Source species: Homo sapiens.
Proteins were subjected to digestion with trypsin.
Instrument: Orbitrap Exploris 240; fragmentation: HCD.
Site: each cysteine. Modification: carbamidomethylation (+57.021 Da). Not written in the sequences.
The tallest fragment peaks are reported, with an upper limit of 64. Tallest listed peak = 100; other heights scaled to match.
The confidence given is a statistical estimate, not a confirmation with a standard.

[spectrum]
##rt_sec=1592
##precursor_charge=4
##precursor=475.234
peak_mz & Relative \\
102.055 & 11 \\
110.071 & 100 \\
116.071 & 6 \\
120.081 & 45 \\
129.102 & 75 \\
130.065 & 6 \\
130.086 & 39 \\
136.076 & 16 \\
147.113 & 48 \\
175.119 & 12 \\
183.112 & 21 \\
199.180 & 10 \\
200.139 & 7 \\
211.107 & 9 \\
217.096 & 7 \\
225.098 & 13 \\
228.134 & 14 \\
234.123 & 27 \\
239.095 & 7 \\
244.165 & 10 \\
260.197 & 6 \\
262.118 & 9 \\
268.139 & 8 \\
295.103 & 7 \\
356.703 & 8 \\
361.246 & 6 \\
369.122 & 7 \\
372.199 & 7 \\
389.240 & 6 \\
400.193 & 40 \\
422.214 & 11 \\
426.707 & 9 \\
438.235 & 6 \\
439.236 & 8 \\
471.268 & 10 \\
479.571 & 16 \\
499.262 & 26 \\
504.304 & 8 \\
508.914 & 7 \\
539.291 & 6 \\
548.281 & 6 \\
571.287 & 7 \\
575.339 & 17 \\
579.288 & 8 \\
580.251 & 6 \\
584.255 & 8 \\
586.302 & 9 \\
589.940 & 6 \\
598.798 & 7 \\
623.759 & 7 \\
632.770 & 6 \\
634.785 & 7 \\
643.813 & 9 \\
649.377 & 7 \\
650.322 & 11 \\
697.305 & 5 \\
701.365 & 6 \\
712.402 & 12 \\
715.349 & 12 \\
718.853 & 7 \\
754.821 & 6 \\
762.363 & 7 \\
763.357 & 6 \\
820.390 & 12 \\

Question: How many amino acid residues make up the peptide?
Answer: 16 residues.

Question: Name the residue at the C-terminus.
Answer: Lysine, written K.

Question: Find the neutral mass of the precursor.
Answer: It is 1896.907 Da, since (m/z − 1.00728) × 4 gives that value.

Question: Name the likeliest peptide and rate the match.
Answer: LNFSHGTHEYHAE[Methyl]TIK (good)

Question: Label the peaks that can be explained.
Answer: [(147.11, "y1 +K"), (260.20, "y2 +I"), (361.25, "y3 +T"), (504.30, "y4 +E[Methyl]"), (575.34, "y5 +A"), (712.40, "y6 +H"), (356.70, "y6^2"), (438.24, "y7^2 +Y"), (571.29, "y9^2 +HE"), (650.32, "y11^2 +GT"), (718.85, "y12^2 +H"), (479.57, "y12^3"), (762.36, "y13^2 +S"), (228.13, "b2 +LN"), (129.10, "y1-H2O"), (130.09, "y1-NH3"), (211.11, "b2-NH3"), (200.14, "a2"), (225.10, "internal SH"), (234.12, "internal NF-CO"), (262.12, "internal NF"), (102.06, "immonium E"), (110.07, "immonium H"), (120.08, "immonium F"), (136.08, "immonium Y")]

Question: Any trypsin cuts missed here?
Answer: The peptide contains none.

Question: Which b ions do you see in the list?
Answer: b2.

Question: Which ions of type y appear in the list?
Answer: y1, y2, y3, y4, y5, y6, y7, y9, y11, y12 and y13.

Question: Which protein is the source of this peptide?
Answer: Pyruvate kinase PKM (PKM, P14618), residues 74 to 89.